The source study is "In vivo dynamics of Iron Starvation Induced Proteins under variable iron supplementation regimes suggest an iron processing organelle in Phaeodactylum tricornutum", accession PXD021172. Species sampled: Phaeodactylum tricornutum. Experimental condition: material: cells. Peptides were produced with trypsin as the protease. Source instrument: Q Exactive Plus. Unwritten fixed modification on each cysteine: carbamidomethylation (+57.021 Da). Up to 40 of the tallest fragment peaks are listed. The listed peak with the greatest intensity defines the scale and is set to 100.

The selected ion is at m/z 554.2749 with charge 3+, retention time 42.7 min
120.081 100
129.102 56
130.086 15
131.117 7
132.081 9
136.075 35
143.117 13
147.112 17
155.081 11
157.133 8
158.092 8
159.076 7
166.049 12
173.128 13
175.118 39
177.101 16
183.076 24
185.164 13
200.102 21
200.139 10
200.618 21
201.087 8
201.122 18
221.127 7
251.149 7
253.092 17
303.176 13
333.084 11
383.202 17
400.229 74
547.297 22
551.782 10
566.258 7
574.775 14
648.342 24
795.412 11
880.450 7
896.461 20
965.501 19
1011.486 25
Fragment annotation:
  175.12 y1 +R
  303.18 y3 +GA
  400.23 y4 +P
  200.62 y4^2
  547.30 y5 +F
  648.34 y6 +T
  795.41 y7 +F
  896.46 y8 +T
  1011.49 y9 +D
  574.78 y10^2 +H
  200.10 b2 +AQ
  158.09 y1-NH3
  383.20 y4-NH3
  566.26 y10-NH3^2
  183.08 b2-NH3
  155.08 int PG
  201.09 int EA
  251.15 int LH
  253.09 int HD
  120.08 F immonium
Peptide call: AQEALHDTFTFPGAR
Posterior probability: 99%
Lower-ranked matches: none in contention
Modified residues: none; Calculated mass: 1659.8005 Da; Share of listed intensity explained: 61%; Bonds covered: 10 of 14; Protein: RRM domain-containing protein (PHATRDRAFT_42828, B7FPP7); Residues: 180-194; Species: Phaeodactylum tricornutum